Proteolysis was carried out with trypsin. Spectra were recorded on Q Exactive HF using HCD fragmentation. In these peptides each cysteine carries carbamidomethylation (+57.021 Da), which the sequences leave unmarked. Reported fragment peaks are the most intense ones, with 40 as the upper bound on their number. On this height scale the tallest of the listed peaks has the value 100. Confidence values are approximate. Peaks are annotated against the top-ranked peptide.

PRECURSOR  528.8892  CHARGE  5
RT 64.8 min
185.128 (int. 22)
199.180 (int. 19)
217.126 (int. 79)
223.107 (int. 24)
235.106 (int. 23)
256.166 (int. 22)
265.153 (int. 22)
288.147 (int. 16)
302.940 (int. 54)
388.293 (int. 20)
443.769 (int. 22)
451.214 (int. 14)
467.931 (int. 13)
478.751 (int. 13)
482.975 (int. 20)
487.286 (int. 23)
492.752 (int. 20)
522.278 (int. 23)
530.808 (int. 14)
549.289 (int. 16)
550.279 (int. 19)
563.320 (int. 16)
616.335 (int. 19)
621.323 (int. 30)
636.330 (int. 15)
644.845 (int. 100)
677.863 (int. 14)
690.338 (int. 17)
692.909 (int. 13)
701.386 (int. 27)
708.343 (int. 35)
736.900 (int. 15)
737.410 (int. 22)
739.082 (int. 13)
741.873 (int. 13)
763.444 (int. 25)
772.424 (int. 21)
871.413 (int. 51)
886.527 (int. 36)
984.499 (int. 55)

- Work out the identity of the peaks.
  y3 388.293
y8 886.527
y8(2+) 443.769
y9(2+) 487.286
y10(2+) 530.808
y12(2+) 616.335
y13(2+) 644.845
y14(2+) 701.386
y14(3+) 467.931
y15(2+) 736.900
y16(2+) 772.424
b2 288.147
b3 451.214
b4 550.279
b5 621.323
b6 708.343
b7 871.413
b8 984.499
b8(2+) 492.752
b9(2+) 549.289
y13-NH3(2+) 636.330
b6-H2O 690.338
LA internal 185.128
LAA internal 256.166

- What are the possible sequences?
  {"MRYVASYLLAALGGNSSPSAKDIKK": "99%"}